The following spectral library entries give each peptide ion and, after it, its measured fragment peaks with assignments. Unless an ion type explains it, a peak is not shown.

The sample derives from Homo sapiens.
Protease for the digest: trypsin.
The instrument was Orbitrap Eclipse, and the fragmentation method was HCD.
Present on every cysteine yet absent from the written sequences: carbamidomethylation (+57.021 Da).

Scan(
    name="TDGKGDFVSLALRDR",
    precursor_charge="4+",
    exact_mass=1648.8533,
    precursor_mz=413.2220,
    peaks=[
    (120.081, 50, "Imm-F"),
    (158.093, 8, "y1-NH3"),
    (173.129, 23, "SL-CO internal"),
    (175.120, 47, "y1"),
    (186.125, 12, "GK internal"),
    (189.088, 9, "a2"),
    (201.125, 9, "SL internal"),
    (217.082, 9, "b2"),
    (315.691, 10, "y5²⁺"),
    (320.126, 7, "GDF internal"),
    (358.177, 7, "DGKG internal"),
    (372.232, 14, "y6²⁺"),
    (415.750, 100, "y7²⁺"),
    (459.597, 6, "y12³⁺"),
    (465.284, 28, "y8²⁺"),
    (478.603, 16, "y13³⁺"),
    (516.947, 23, "y14³⁺"),
    (538.819, 26, "y9²⁺"),
    (542.311, 10, "y4-NH3"),
    (574.252, 6, "b6"),
    (613.346, 26, "y5-NH3"),
    (624.844, 81, "y11²⁺"),
    (703.305, 5, "b7-H2O"),
    (721.317, 14, "b7"),
    (726.431, 5, "y6-NH3"),
    (813.463, 12, "y7-NH3")
]
)
Reliability: confident, 99%

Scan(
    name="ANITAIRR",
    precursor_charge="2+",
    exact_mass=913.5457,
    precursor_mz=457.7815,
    peaks=[
    (158.093, 13, "a2"),
    (169.061, 25, "b2-NH3"),
    (175.119, 92, "y1"),
    (176.121, 5, "y1 M+1"),
    (186.088, 100, "b2"),
    (215.141, 5, "IT internal"),
    (271.180, 8, "a3"),
    (299.172, 11, "b3"),
    (308.701, 13, "y5²⁺"),
    (314.195, 6, "y2-NH3"),
    (331.220, 6, "y2"),
    (365.241, 20, "y6²⁺"),
    (382.207, 5, "b4-H2O"),
    (400.221, 7, "b4"),
    (413.754, 7, "y7-NH3²⁺"),
    (422.264, 22, "y7²⁺"),
    (427.280, 15, "y3-NH3"),
    (442.280, 9, "TAIR internal"),
    (444.301, 5, "y3"),
    (448.777, 12, "p-H2O²⁺"),
    (449.270, 24, "p-NH3²⁺"),
    (453.243, 5, "b5-H2O"),
    (498.318, 39, "y4-NH3"),
    (515.342, 17, "y4"),
    (598.380, 6, "y5-H2O"),
    (599.364, 74, "y5-NH3"),
    (616.391, 41, "y5"),
    (712.447, 29, "y6-NH3"),
    (729.466, 10, "y6"),
    (740.441, 21, "b7")
]
)
Reliability: confident, 99%